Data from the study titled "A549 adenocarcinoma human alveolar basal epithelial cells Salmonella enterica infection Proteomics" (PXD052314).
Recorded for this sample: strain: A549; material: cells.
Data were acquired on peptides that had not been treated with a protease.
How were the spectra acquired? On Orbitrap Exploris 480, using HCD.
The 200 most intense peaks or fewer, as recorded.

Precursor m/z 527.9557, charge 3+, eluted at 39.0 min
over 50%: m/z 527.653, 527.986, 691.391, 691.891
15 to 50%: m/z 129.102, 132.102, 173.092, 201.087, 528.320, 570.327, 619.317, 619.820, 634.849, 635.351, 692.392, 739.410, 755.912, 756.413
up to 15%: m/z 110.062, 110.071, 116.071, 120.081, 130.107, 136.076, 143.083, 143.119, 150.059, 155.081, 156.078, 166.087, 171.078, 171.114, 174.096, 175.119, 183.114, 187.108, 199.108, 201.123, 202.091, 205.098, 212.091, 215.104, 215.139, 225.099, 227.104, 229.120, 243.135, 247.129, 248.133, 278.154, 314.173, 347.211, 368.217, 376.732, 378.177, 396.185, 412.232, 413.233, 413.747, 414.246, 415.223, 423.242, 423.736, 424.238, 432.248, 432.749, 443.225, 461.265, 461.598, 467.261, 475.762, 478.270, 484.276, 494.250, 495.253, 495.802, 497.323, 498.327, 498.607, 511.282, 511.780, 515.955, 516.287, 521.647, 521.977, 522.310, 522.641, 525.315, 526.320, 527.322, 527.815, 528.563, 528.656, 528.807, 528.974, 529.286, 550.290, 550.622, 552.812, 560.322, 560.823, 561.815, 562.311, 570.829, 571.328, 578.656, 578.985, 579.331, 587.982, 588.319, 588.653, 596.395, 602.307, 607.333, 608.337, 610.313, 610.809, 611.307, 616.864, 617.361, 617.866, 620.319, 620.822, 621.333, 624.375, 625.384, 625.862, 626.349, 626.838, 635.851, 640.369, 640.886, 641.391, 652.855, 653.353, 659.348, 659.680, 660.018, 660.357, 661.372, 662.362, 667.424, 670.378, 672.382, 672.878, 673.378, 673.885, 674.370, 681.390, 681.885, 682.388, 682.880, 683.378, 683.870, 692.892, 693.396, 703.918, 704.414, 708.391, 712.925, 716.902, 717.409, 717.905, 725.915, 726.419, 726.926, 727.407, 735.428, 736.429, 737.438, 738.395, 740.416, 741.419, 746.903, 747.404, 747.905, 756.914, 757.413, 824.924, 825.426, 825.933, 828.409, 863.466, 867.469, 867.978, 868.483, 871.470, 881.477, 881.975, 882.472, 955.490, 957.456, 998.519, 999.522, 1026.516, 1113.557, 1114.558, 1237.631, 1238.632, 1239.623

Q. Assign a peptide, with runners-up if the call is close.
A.
1) AELEALERRVHKM, probability 99%

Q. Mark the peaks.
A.
110.071: imm. H
150.059: y1
173.092: a2
174.096: a2 iso1
201.087: b2
202.091: b2 iso1
215.139: int(EL-CO)
243.135: int(EL)
278.154: y2
314.173: b3
413.747: y6++
414.246: y6++ iso1
461.265: y11+++
461.598: y11+++ iso1
478.270: y7++
561.815: y9-NH3++
562.311: y9-NH3++ iso1
570.327: y9++
570.829: y9++ iso1
571.328: y9++ iso2
634.849: y10++
635.351: y10++ iso1
635.851: y10++ iso2
652.855: b11++
653.353: y5-NH3
670.378: y5
682.880: y11-NH3++
683.378: y11-NH3++ iso1
691.391: y11++
691.891: y11++ iso1
692.392: y11++ iso2
692.892: y11++ iso3
708.391: b12-NH3++
716.902: b12++
717.409: b12++ iso1
717.905: b12++ iso2
746.903: y12-H2O++
747.404: y12-NH3++
747.905: y12-NH3++ iso1
755.912: y12++
756.413: y12++ iso1
756.914: y12++ iso2
757.413: y12++ iso3
Another precursor seems to contribute: HREALKQSATDPRTGIVDI/4 at m/z 527.54, with y1 132.102, y2 247.129, b4 494.250, b5 607.333, b6 735.428, b11 1237.631